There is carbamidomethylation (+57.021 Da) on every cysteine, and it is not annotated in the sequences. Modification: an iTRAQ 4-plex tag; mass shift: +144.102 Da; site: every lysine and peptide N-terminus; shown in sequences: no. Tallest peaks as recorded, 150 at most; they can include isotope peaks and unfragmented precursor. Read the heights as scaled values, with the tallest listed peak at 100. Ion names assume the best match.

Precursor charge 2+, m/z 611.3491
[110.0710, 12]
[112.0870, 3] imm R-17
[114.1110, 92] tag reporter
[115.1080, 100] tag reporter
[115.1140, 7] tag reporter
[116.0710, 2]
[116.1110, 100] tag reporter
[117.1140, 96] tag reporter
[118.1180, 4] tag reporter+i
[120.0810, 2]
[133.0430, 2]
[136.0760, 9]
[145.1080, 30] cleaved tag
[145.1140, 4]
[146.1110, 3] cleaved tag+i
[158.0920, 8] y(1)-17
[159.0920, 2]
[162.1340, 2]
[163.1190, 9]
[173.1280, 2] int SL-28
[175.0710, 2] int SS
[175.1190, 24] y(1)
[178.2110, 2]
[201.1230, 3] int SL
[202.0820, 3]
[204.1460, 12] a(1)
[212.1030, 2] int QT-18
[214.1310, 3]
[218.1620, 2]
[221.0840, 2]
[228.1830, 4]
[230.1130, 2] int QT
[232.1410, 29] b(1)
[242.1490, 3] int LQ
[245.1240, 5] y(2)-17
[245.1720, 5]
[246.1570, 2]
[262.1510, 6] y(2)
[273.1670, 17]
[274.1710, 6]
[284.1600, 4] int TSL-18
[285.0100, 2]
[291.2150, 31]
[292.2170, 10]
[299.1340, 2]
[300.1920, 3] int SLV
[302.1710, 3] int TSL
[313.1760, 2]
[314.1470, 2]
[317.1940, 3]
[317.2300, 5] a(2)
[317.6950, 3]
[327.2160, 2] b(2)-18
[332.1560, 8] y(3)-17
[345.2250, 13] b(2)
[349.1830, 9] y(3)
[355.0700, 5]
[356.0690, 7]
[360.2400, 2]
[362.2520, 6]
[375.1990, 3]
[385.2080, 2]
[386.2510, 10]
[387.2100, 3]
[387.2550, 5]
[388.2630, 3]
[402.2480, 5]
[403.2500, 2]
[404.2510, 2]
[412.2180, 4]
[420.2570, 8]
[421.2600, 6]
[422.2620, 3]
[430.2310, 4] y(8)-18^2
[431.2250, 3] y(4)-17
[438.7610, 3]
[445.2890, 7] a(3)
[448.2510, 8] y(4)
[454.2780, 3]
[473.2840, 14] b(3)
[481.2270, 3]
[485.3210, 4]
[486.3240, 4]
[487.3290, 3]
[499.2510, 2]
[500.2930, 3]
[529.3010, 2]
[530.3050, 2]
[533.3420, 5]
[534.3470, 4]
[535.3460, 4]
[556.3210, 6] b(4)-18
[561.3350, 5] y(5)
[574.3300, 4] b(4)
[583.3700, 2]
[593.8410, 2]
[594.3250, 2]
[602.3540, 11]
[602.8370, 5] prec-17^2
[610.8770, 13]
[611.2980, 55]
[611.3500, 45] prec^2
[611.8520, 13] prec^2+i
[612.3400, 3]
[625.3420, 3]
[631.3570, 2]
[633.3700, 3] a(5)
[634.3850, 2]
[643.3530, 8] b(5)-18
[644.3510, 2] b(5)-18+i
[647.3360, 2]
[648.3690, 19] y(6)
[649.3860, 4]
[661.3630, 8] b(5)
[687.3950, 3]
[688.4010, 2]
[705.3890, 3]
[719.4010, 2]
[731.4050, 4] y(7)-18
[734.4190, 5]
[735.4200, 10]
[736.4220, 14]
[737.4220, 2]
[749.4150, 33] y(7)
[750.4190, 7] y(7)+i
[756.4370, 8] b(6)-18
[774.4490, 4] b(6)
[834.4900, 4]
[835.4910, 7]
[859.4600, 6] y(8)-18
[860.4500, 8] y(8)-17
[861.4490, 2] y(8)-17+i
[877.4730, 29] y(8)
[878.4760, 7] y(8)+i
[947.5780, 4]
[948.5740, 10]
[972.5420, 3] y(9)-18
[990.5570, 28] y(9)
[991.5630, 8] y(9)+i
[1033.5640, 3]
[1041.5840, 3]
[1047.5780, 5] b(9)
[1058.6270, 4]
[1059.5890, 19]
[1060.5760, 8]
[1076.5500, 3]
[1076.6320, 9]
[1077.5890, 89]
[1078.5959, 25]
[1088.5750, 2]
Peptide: SLQTSLVSSR
Confidence: 99%
PTMs: only the fixed ones; Monoisotopic mass: 1220.6847 Da; Intensity explained: 60%; Cleavages seen: 9 of 9; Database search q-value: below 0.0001; Protein's organism: Mus musculus; Order not fixed by the main ion series: none

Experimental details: The sample comes from Mus musculus. The sample: material: sperm; itraq mix: Cmtm4 knockout and wild type. Proteins were digested with trypsin. Data acquired on Q Exactive.